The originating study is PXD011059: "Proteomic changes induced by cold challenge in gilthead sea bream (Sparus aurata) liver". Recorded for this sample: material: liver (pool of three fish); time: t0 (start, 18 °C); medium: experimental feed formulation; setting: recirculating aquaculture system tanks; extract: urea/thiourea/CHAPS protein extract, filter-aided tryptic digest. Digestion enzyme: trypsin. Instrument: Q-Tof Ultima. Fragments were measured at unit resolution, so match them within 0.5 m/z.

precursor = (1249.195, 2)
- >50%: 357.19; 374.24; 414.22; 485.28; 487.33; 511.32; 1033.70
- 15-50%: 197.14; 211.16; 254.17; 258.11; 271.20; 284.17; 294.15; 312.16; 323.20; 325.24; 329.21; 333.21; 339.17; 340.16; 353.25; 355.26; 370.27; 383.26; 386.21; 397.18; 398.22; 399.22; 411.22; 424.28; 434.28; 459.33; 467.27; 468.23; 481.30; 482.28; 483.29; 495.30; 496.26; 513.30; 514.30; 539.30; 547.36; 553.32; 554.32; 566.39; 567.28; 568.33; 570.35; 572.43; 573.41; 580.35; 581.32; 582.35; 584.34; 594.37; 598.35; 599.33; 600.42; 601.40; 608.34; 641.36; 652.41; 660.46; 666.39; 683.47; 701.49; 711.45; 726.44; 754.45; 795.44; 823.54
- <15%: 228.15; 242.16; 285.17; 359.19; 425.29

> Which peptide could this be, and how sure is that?
C[Carbamidomethyl]PVGVAGLISPWNLPLYLLTWK
Certainty: 99%

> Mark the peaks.
ion	m/z
y2	333.21
y3	434.28
y4	547.36
y5	660.46
y6	823.54
y8	1033.70
b2	258.11
b3	357.19
b4	414.22
b5	513.30
b6	584.34
b7	641.36
b8	754.45
b3-H2O	339.17
b5-H2O	495.30
b6-H2O	566.39
a3	329.21
a4	386.21
a5	485.28
a8	726.44
b5 isotope	514.30

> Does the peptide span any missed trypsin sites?
No, none.

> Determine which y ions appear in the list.
y2, y3, y4, y5, y6 and y8.

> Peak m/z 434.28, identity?
Identity of m/z 434.28: y3 - the last 3 residues (TWK), charge 1+.